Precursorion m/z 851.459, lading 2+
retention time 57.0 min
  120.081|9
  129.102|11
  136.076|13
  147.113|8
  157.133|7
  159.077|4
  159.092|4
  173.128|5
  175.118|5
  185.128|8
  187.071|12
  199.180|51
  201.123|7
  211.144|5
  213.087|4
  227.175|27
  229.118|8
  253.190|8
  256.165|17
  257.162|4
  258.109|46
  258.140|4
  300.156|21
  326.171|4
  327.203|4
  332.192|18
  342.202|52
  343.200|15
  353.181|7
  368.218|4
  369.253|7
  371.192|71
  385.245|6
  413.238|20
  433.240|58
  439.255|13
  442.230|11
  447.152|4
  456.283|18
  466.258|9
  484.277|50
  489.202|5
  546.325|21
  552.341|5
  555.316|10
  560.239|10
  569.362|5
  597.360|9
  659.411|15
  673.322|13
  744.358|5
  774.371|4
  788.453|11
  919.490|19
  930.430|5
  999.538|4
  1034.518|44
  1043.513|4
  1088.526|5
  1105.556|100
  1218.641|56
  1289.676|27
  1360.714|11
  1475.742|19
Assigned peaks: 147.113 (y1 +K), 332.192 (y3 +GQ), 433.240 (y4 +T), 546.325 (y5 +I), 659.411 (y6 +L), 788.453 (y7 +E), 919.490 (y8 +M), 1034.518 (y9 +D), 1105.556 (y10 +A), 1218.641 (y11 +I), 1289.676 (y12 +A), 1360.714 (y13 +A), 1475.742 (y14 +D), 227.175 (b2 +LL), 342.202 (b3 +D), 413.238 (b4 +A), 484.277 (b5 +A), 597.360 (b6 +I), 1043.513 (b10), 129.102 (y1-H2O), 257.162 (y2-H2O), 1088.526 (y10-NH3), 199.180 (a2), 385.245 (a4), 456.283 (a5), 569.362 (a6), 157.133 (internal AI-CO), 159.077 (internal TG), 185.128 (internal AI), 187.071 (internal DA), 201.123 (internal LD-CO), 229.118 (internal LD), 256.165 (internal AAI), 258.109 (internal DAA), 300.156 (internal LDA), 327.203 (internal AAIA), 371.192 (internal LDAA), 447.152 (internal ADME), 489.202 (internal DMEL)
Sequence: LLDAAIADMELITGQK (99%)
Mods: none | Elemental formula: C74H128N18O25S | Calculated mass: 1700.9019 Da | Backbone bonds with an ion: 13 of 15 | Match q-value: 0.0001 | Measured neutral mass: 1700.903 Da | Residues the ladder does not order: G14-Q15

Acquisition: The digestion used trypsin.